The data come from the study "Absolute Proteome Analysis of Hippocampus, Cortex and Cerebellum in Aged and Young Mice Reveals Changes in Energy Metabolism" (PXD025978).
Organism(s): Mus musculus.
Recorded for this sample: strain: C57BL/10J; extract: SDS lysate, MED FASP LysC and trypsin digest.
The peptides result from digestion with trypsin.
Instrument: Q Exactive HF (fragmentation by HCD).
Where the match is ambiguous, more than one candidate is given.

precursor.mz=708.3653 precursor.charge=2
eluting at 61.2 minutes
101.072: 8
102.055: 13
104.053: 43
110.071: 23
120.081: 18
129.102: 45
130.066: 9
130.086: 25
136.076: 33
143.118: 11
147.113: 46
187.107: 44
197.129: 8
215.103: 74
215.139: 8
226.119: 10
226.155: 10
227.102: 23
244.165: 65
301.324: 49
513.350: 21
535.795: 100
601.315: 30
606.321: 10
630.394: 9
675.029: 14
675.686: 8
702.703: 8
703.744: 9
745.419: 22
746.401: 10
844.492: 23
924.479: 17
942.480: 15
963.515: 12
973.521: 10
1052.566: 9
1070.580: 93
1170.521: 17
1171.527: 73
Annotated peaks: y_1+ +K = 147.113, y_5+ = 630.394, y_6+ +N[Deamidated] = 745.419, y_7+ +V = 844.492, y_9+ +PE = 1070.580, y_9++ = 535.795, y_10++ +M = 601.315, b_2+ +DV = 215.103, y_1-H2O+ = 129.102, y_1-NH3+ = 130.086, y_9-H2O+ = 1052.566, a_2+ = 187.107, internal PE = 227.102, imm. E = 102.055, imm. M = 104.053
Proposed sequence: DVMPEVN[Deamidated]RVLDK
Probability: 98%
Modifications: deamidation on N7
Elemental formula: C60H102N16O21S
Precursor error: +2.4 ppm
Matched intensity: 56%
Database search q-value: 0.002
Stretches of unproven order: D1-V2, P4-E5, R8-D11